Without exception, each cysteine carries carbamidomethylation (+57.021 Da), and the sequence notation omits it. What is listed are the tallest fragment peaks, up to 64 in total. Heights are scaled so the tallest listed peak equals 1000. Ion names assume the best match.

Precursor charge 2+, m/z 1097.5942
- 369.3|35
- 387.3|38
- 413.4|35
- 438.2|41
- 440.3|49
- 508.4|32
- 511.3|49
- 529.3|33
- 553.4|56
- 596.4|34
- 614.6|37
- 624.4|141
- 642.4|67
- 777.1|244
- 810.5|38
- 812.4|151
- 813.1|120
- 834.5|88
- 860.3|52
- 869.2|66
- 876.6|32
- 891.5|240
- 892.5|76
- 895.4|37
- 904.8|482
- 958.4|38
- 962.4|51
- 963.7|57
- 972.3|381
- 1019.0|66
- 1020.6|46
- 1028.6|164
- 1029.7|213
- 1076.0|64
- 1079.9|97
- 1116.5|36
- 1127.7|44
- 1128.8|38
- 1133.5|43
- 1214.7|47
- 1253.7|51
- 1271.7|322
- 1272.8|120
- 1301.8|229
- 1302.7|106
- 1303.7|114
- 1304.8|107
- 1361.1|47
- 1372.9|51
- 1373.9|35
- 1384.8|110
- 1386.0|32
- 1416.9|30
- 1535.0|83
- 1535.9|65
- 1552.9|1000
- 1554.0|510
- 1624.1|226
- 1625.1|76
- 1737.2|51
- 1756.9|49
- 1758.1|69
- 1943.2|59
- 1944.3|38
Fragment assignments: 438.2 [y4] | 834.5 [y7] | 891.5 [y8] | 1028.6 [y9] | 1127.7 [y10] | 1214.7 [y11] | 1271.7 [y12] | 1384.8 [y13] | 1552.9 [y15] | 777.1 [y15++] | 1624.1 [y16] | 812.4 [y16++] | 869.2 [y17++] | 904.8 [y18++] | 387.3 [b4] | 642.4 [b7] | 810.5 [b9] | 1303.7 [b14] | 1756.9 [b18] | 1943.2 [b20] | 972.3 [b20++] | 1020.6 [b21++] | 1253.7 [y12-H2O] | 369.3 [b4-H2O] | 440.3 [b5-H2O] | 553.4 [b6-H2O] | 624.4 [b7-H2O] | 892.5 [y8 iso1] | 1128.8 [y10 iso1] | 1272.8 [y12 iso1] | 1304.8 [b14 iso1] | 1554.0 [y15 iso1] | 1625.1 [y16 iso1] | 1944.3 [b20 iso1]
Candidates, best first:
1. TGIDALAPALGSVHGPYK(+8)GEPK(+8) 99%
Mods: a heavy SILAC label on K18 and a heavy SILAC label on K22
Calculated mass: 2193.1765 Da
Precursor error: -1.2 ppm
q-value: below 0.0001
Protein match: Fructose-bisphosphate aldolase (fba, P67477)
Protein's organism: Staphylococcus aureus
Measured neutral mass: 2193.174 Da
Order not shown by the fragments: T1-D4, P8-A9, P16-K18, G19-E20

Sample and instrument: The sample analysed here came from Staphylococcus aureus subsp. aureus str. Newman. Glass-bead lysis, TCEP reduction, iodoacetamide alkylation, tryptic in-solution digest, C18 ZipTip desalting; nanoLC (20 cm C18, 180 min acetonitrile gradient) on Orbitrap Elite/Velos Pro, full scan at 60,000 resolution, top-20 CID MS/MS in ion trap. Protein digestion was performed with trypsin. The spectra were recorded with CID fragmentation. MS2 resolution: low (0.5 m/z tolerance).